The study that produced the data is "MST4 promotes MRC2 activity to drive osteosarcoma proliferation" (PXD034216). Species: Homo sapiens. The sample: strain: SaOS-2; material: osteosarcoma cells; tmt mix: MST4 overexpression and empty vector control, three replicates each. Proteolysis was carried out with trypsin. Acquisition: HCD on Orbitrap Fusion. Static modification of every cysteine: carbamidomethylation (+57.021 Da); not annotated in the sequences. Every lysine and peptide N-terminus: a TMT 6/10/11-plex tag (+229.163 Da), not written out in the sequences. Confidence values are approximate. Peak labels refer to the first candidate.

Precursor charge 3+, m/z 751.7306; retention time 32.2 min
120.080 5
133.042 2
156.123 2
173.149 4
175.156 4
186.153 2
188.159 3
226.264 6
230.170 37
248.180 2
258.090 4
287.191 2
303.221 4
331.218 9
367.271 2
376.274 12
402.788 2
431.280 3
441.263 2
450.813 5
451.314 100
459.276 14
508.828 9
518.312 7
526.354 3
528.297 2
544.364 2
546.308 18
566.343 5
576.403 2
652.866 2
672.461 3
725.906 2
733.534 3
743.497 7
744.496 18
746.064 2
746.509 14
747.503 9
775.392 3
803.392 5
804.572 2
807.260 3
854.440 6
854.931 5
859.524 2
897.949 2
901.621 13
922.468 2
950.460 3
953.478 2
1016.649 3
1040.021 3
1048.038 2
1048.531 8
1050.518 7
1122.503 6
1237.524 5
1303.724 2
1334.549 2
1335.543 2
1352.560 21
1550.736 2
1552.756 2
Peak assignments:
imm. F 120.08
imm. C(cam) 133.04
whole tag 230.17
int(PC) 258.09
a1 303.22
b1 331.22
y2^2 367.27
y1 376.27
y3^2 402.79
a2 431.28
b2-18 441.26
y4^2 451.31
b2 459.28
y5^2 508.83
a3 518.31
int(PAK) 526.35
b3-18 528.30
b3 546.31
y6^2 566.34
y9^2 725.91
y2 733.53
a5 775.39
b5 803.39
y3 804.57
y11^2 854.44
y12^2 897.95
y4 901.62
a6 922.47
b6 950.46
y13-17^2 953.48
y5 1016.65
b8 1122.50
b9 1237.52
y8 1303.72
b10-18 1334.55
b10-17 1335.54
b10 1352.56
Peptide call: TQSPCFGDDDPAKK
Posterior probability: 99%
PTMs: only the fixed ones
Theoretical neutral mass: 2252.1716 Da
Precursor error: -0.7 ppm
Source protein: Secernin-1 (SCRN1, Q12765)
Position in protein: 320-333
Taxon: Homo sapiens